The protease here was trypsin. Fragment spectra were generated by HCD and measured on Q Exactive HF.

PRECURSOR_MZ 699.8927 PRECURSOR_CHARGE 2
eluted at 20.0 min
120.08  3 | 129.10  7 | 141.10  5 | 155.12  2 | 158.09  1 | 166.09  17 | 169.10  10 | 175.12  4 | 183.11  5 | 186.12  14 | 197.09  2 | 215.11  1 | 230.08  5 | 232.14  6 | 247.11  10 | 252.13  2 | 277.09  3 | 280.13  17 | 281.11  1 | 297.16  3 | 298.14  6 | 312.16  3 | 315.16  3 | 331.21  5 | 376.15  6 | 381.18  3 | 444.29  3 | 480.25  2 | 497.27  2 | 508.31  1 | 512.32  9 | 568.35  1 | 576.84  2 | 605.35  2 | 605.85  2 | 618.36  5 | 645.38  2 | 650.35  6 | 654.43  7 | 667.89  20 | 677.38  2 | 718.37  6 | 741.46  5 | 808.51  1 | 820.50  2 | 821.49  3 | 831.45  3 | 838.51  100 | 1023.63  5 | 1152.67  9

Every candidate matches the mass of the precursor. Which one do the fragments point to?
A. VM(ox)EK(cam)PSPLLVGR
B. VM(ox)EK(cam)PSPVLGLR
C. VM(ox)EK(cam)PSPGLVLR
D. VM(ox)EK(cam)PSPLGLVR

Answer: A
Matched b and y ions stand at 14 for A, 11 for B, 11 for C and 12 for D.

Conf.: very likely
Annotation: y1-NH3 158.09 | y1 175.12 | b2-CH4SO 183.11 | y2-NH3 215.11 | y2 232.14 | b2 247.11 | M(ox)E internal 277.09 | EK(cam)-H2O internal 297.16 | b3-CH4SO 312.16 | EK(cam) internal 315.16 | y3 331.21 | b3 376.15 | y4 444.29 | b4-CH4SO 497.27 | PSPLL internal 508.31 | y9 2+ 512.32 | y10 2+ 576.84 | y11-CH4SO 2+ 618.36 | y11 2+ 650.35 | y6 654.43 | parent-CH4SO 2+ 667.89 | y7 741.46 | y8-H2O 820.50 | y8-NH3 821.49 | y8 838.51 | y9 1023.63 | y10 1152.67